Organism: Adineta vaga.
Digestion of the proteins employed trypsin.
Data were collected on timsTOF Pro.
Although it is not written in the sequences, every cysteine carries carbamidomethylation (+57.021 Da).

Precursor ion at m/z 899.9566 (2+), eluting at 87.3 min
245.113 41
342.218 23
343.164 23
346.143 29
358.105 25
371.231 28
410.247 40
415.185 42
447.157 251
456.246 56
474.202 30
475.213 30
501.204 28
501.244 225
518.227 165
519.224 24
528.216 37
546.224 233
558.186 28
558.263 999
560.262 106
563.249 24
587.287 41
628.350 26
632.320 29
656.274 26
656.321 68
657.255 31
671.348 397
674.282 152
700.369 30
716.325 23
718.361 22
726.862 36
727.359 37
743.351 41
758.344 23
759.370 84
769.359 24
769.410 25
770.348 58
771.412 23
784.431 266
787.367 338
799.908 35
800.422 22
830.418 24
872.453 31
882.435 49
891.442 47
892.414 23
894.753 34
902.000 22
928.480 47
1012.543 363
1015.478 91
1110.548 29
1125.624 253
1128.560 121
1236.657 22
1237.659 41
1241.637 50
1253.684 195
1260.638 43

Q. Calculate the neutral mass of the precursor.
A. 1797.899 Da; that is (m/z − 1.00728) times 2.

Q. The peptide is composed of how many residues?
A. It has 16 residues.

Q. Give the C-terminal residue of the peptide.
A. Arginine, R.

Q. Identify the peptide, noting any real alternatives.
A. AEMDVQLLDLLGPNDR (99%)

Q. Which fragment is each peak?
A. 501.24 = y4, 558.26 = y5, 671.35 = y6, 784.43 = y7, 1012.54 = y9, 1125.62 = y10, 1253.68 = y11, 799.91 = y14++, 447.16 = b4, 546.22 = b5, 674.28 = b6, 787.37 = b7, 1015.48 = b9, 1128.56 = b10, 1241.64 = b11, 1236.66 = y11-NH3, 528.22 = b5-H2O, 656.27 = b6-H2O, 657.26 = b6-NH3, 769.36 = b7-H2O, 882.44 = b8-H2O, 1110.55 = b10-H2O, 518.23 = a5, 759.37 = a7, 891.44 = precursor-NH3++, 343.16 = internal-DVQ, 346.14 = internal-MDV, 456.25 = internal-DVQL, 474.20 = internal-MDVQ

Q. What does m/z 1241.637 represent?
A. The peak at m/z 1241.637 is b11: the first 11 residues (AEMDVQLLDLL), charge 1+.